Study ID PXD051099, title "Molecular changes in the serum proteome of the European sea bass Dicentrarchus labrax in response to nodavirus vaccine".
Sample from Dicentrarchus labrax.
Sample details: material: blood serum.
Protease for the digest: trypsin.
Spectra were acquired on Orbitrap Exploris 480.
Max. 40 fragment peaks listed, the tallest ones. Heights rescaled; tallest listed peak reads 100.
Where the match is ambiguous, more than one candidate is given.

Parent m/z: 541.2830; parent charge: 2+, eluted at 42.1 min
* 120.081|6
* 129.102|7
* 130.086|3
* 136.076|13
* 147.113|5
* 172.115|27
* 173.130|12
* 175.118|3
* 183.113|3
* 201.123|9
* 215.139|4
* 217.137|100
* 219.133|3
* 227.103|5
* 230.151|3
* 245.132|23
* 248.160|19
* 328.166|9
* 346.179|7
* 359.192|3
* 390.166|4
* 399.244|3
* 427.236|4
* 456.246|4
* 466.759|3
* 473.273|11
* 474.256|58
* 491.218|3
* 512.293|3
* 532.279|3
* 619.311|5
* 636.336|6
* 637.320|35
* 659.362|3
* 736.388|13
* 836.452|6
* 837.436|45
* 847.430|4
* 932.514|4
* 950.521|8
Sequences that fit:
- MLTVYPQ[Deamidated]TK - 0.98
Modifications: deamidation on Q7; Molecular formula: C49H80N10O15S; Precursor error: -1.0 ppm; Backbone bonds with an ion: 7 of 8; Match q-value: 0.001; Residues whose order the peaks leave open: P6-Q7
Explained peaks: y1 147.113, y2 248.160, y4 474.256, y5 637.320, y6 736.388, y7 837.436, y8 950.521, b2 245.132, b3 346.179, y1-H2O 129.102, y1-NH3 130.086, y2-H2O 230.151, y3-H2O 359.192, y4-H2O 456.246, y5-H2O 619.311, y8-H2O 932.514, y8-H2O^2 466.759, b3-H2O 328.166, b4-H2O 427.236, a2 217.137, parent-H2O^2 532.279, internal TV-CO 173.130, internal TV-H2O 183.113, internal TV 201.123, internal LT 215.139, internal PQ[Deamidated] 227.103, internal YPQ[Deamidated] 390.166, internal YPQ[Deamidated]T 491.218, imm. Y 136.076